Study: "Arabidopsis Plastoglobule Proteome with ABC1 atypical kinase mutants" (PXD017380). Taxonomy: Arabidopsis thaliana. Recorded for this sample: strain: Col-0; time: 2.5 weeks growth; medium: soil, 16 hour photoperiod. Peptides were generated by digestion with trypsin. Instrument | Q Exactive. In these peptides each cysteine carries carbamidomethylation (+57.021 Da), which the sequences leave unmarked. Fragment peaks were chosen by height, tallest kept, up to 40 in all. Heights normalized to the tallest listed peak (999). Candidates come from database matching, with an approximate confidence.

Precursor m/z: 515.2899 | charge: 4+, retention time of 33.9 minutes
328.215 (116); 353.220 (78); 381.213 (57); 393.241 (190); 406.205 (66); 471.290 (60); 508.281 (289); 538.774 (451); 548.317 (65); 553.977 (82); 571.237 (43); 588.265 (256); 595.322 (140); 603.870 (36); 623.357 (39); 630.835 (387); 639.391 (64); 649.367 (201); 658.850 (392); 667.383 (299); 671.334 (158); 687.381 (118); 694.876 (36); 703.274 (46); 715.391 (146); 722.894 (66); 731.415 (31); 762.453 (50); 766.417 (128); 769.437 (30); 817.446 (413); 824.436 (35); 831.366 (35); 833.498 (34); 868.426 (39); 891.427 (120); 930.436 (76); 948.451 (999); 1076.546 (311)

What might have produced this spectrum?
1. EGLVKGTLALKGGYYDFVK (prob. 0.99)

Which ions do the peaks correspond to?
381.213 (b4-H2O), 508.281 (y4), 538.774 (y9(2+)), 553.977 (y15(3+)), 595.322 (y10(2+)), 603.870 (b13-H2O(2+)), 630.835 (y11(2+)), 667.383 (b7-H2O), 671.334 (y5), 687.381 (y12(2+)), 766.417 (y14(2+)), 824.436 (b16-H2O(2+)), 891.427 (y7), 930.436 (y8-H2O), 948.451 (y8), 1076.546 (y9)

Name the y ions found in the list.
y4, y5, y7, y8, y9, y10, y11, y12, y14 and y15.

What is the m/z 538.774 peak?
The identity of the m/z 538.774 peak is y9(2+): the last 9 residues (KGGYYDFVK), charge 2+.

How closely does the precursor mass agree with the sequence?
Error in ppm: +5.2 (calculated m/z 515.2872).